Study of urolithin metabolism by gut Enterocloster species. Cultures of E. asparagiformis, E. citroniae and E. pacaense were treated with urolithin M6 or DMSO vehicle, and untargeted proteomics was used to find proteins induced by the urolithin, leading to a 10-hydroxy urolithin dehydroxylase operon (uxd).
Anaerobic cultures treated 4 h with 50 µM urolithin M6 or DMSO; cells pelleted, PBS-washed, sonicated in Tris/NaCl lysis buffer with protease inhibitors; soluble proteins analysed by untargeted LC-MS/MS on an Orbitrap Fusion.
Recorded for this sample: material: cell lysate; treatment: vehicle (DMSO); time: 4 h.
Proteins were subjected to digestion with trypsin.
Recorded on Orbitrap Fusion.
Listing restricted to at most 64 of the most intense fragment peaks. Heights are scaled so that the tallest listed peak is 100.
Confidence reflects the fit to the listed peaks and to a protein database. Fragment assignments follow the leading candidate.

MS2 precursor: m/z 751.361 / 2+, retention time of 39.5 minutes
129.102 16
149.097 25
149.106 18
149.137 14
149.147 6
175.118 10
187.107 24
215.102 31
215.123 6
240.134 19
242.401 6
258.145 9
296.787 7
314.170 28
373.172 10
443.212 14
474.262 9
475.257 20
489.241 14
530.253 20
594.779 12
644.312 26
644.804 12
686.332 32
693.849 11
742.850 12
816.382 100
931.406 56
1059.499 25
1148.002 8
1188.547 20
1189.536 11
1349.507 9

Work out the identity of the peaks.
y(1) +R = 175.118, y(4) +QGE = 489.241, y(7) +PTE = 816.382, y(8) +D = 931.406, y(9) +K = 1059.499, y(9)++ = 530.253, y(10) +E = 1188.547, y(10)++ = 594.779, y(11)++ +V = 644.312, y(12)++ +V = 693.849, b(2) +DV = 215.102, b(3) +V = 314.170, b(4) +E = 443.212, b(6) +KD = 686.332, a(2) = 187.107, p-NH3++ = 742.850, int. EK-H2O = 240.134, int. EK = 258.145, int. EKD = 373.172

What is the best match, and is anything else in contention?
DVVEKDPTEQGER
Certainty: 99%
Other possibilities: none in contention

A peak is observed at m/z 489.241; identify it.
For m/z 489.241, the assignment is y(4): the last 4 residues (QGER), charge 1+.